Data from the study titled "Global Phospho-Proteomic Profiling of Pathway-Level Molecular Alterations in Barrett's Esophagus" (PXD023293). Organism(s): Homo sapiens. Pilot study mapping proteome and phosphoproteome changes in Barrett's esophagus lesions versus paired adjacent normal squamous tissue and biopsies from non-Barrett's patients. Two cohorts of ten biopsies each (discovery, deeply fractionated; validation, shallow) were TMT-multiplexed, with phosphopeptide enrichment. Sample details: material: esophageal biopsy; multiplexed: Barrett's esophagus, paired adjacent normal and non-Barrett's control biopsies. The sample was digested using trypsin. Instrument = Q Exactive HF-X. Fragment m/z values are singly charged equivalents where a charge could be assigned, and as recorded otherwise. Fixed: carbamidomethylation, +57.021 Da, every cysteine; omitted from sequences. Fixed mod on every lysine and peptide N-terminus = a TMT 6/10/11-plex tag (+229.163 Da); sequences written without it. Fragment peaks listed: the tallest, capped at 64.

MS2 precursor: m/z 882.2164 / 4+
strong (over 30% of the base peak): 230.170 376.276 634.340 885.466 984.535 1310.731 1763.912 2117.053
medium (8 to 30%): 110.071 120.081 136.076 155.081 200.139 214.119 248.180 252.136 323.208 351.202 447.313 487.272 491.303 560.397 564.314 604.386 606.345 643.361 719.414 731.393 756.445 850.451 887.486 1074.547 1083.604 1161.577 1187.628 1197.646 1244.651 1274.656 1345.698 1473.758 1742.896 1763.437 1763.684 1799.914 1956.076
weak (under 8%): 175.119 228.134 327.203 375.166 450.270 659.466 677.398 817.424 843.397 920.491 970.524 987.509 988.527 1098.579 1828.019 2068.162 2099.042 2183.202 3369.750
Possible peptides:
1. EAGFPPGVVNIVPGYGPTAGAAISSHMDIDK | 99%
PTMs: only the fixed ones; Backbone bonds with an ion: 22 of 30; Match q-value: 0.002; Protein: Aldehyde dehydrogenase 1A1 (ALDH1A1, P00352)
Fragment assignments:
376.28: y1 +K
491.30: y2 +D
604.39: y3 +I
719.41: y4 +D
850.45: y5 +M
987.51: y6 +H
1074.55: y7 +S
1161.58: y8 +S
1274.66: y9 +I
1345.70: y10 +A
1473.76: y12 +GA
1742.90: y15 +PTA
1799.91: y16 +G
2117.05: y19 +PGY
487.27: b3 +EAG
634.34: b4 +F
731.39: b5 +P
885.47: b7 +PG
984.54: b8 +V
1083.60: b9 +V
1197.65: b10 +N
1310.73: b11 +I
351.20: y4-H2O++
2099.04: y19-H2O
606.35: a4
1763.44: precursor++
155.08: int. PG
200.14: int. NI-CO
214.12: int. VN
228.13: int. NI
252.14: int. PPG
327.20: int. VNI
375.17: int. PGYG
450.27: int. PPGVV
564.31: int. PPGVVN
110.07: Imm-H
120.08: Imm-F
136.08: Imm-Y
230.17: tag ion